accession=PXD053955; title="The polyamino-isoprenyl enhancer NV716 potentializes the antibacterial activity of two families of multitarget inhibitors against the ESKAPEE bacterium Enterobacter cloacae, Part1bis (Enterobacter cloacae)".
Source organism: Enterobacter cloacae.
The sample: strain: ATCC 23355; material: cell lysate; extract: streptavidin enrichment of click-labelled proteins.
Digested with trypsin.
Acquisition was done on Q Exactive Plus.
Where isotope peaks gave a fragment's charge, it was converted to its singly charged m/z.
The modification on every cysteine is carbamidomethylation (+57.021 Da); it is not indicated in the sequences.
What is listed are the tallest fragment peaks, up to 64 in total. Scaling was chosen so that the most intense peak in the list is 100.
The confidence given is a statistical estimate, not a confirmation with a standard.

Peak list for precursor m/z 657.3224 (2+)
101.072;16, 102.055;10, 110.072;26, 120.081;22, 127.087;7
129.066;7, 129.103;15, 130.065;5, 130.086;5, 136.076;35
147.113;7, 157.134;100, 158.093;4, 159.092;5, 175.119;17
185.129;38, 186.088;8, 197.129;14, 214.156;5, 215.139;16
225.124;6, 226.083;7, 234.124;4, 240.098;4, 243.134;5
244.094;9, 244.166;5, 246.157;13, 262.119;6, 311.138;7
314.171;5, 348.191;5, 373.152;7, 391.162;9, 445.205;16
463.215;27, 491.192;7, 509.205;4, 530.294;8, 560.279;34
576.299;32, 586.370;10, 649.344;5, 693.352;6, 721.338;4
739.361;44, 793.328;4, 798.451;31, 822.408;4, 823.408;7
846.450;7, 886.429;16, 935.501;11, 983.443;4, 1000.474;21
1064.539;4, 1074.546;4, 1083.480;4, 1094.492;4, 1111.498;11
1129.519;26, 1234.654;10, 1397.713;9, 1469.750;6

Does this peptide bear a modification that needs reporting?
Yes. Modification entry: formylation on S8.

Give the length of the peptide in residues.
A total of 11 residues.

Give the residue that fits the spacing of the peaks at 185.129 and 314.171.
The match is glutamate (E): gap 129.042, residue mass 129.043.

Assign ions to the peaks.
147.113	y_1
348.191	y_3
463.215	y_4
576.299	y_5
739.361	y_6
886.429	y_7
1000.474	y_8
1129.519	y_9
185.129	b_2
314.171	b_3
129.103	y_1-H2O
130.086	y_1-NH3
445.205	y_4-H2O
983.443	y_8-NH3
1111.498	y_9-H2O
157.134	a_2
215.139	internal IE-CO
225.124	internal IE-H2O
226.083	internal EN-H2O
234.124	internal NF-CO
243.134	internal IE
244.094	internal EN
262.119	internal NF
311.138	internal FY
373.152	internal ENF-H2O
391.162	internal ENF
102.055	E immonium
120.081	F immonium
136.076	Y immonium

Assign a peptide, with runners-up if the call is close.
AIENFYIS(fo)NSK 0.85; else AIENFYISNS(fo)K 0.05
Localization is not certain.

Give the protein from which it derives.
Aspartate ammonia-lyase (TUM16652_04680, A0ABD0BP20), residues 30 to 40; the same sequence is also encoded elsewhere (other genes: 2).

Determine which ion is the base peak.
m/z 157.134 is assigned as a_2, that is, the first 2 residues (AI), charge 1+, minus CO.

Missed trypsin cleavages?
It has none.

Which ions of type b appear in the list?
b2 and b3.